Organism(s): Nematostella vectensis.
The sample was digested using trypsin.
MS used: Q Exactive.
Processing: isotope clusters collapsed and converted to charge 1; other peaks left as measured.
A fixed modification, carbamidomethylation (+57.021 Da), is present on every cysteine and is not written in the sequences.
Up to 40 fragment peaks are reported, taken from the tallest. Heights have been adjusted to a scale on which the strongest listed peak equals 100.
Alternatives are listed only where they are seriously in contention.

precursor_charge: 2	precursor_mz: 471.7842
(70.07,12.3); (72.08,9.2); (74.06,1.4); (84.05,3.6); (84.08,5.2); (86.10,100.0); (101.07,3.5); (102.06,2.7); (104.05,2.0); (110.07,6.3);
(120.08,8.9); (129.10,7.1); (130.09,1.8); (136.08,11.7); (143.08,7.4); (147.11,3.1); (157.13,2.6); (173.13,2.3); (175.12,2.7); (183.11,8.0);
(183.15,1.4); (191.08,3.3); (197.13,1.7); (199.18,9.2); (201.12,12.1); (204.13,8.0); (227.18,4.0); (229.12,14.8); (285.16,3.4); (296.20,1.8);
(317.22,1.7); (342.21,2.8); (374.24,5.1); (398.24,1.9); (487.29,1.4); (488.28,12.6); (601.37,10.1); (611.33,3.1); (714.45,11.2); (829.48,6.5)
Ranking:
  LDLLNGLGK - near certain, 99%
PTMs: none
Chemical formula: C42H75N11O13
Calculated mass: 941.5546 Da
Precursor mass error: -0.8 ppm
Intensity explained: 69%
Bonds covered: 8 of 8
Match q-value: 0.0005
From protein: Calponin-homology (CH) domain-containing protein (NEMVEDRAFT_v1g211305, A7SF38)
Location: 2172-2180
Species: Nematostella vectensis
Assignments: [(84.08, "immonium K-NH3"), (86.10, "immonium L/I"), (129.10, "y1-H2O"), (130.09, "y1-NH3"), (147.11, "y1"), (199.18, "int LL-CO"), (201.12, "a2"), (204.13, "y2"), (227.18, "int LL"), (229.12, "b2"), (285.16, "int LNG"), (317.22, "y3"), (342.21, "b3"), (374.24, "y4"), (398.24, "int LLNG"), (488.28, "y5"), (601.37, "y6"), (714.45, "y7"), (829.48, "y8")]